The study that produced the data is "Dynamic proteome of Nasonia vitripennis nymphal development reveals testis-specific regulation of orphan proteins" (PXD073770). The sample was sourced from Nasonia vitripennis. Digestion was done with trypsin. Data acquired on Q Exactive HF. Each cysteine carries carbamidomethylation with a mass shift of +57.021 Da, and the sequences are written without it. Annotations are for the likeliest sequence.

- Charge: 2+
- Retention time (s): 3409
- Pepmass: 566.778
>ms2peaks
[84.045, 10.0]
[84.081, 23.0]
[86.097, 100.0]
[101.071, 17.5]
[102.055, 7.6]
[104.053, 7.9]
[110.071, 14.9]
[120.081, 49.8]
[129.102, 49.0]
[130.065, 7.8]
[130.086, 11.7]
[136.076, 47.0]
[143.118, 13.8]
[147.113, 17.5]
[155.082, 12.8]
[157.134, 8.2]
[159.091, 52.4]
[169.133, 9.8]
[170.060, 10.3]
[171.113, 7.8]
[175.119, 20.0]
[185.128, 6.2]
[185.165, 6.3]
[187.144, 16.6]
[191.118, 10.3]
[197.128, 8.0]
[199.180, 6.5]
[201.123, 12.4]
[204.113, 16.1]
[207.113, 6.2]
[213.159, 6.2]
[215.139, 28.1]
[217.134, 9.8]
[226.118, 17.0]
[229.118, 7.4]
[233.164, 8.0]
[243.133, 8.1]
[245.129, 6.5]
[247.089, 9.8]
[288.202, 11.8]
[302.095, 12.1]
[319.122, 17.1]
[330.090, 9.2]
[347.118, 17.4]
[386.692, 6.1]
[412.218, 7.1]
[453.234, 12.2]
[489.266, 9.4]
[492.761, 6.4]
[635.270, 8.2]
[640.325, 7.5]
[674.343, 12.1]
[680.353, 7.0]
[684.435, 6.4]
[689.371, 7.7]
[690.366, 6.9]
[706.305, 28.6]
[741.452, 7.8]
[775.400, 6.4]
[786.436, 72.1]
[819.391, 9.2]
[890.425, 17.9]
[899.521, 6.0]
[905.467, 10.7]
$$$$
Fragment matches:
y1: 147.113
y4: 489.266
y7: 786.436
b2: 347.118
y1-H2O: 129.102
y1-NH3: 130.086
a2: 319.122
int. PSLN: 412.218
imm(K-NH3): 84.081
imm(L/I): 86.097
imm(W): 159.091
Match: WCPSLNLDK [high]
Mods: only the fixed ones
Theoretical neutral mass: 1131.5383 Da
Explained intensity: 37%
Bonds covered: 3 of 8
Residues the ladder does not order: W1-C2, P3-L5, N6-D8